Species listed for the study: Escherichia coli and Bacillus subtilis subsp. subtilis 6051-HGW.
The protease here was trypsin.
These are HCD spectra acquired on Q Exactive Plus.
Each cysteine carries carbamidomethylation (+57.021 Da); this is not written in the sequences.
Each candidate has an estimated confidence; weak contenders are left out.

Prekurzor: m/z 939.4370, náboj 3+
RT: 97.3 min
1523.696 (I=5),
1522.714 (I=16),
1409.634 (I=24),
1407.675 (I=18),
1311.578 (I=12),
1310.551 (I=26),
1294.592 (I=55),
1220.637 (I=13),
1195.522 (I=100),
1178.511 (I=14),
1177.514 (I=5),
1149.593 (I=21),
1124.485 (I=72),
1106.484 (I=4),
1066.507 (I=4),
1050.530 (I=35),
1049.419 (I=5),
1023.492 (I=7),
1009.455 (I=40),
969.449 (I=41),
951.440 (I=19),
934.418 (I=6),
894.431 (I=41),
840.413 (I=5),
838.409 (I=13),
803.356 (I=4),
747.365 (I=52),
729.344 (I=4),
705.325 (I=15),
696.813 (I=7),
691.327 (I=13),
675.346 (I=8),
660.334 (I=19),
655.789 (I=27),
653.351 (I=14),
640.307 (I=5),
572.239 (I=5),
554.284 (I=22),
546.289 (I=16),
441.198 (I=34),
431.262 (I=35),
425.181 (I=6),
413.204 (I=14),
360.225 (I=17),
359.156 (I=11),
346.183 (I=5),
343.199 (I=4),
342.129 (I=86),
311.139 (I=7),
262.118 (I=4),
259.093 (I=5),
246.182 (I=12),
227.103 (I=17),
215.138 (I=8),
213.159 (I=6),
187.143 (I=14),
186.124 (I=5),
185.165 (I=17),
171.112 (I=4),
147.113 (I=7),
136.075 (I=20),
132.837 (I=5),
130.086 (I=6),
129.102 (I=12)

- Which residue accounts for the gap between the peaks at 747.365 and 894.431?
  The interval measures 147.066 and matches phenylalanine (F), residue mass 147.068.

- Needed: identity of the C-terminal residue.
  Residue: lysine (K).

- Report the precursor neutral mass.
  2815.289 Da = 3 × (m/z − 1.00728).

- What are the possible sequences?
  1) EKGVNFYMPEDVLVADDFSNDANVK	very high, 99%

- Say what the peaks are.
  147.113 = y1 | 246.182 = y2 | 360.225 = y3 | 431.262 = y4 | 546.289 = y5 | 660.334 = y6 | 747.365 = y7 | 894.431 = y8 | 1009.455 = y9 | 1124.485 = y10 | 1294.592 = y12 | 1407.675 = y13 | 675.346 = b6 | 838.409 = b7 | 969.449 = b8 | 1066.507 = b9 | 655.789 = b11²⁺ | 1409.634 = b12 | 705.325 = b12²⁺ | 1522.714 = b13 | 129.102 = y1-H2O | 130.086 = y1-NH3 | 343.199 = y3-NH3 | 729.344 = y7-H2O | 1106.484 = y10-H2O | 951.440 = b8-H2O | 1178.511 = b10-NH3 | 696.813 = b12-NH3²⁺ | 171.112 = int(VA) | 185.165 = int(VL-CO) | 186.124 = int(KG) | 213.159 = int(VL) | 227.103 = int(PE) | 262.118 = int(NF) | 311.139 = int(FY) | 342.129 = int(PED) | 425.181 = int(NFY) | 441.198 = int(PEDV) | 554.284 = int(PEDVL) | 653.351 = int(PEDVLV) | 136.075 = immonium Y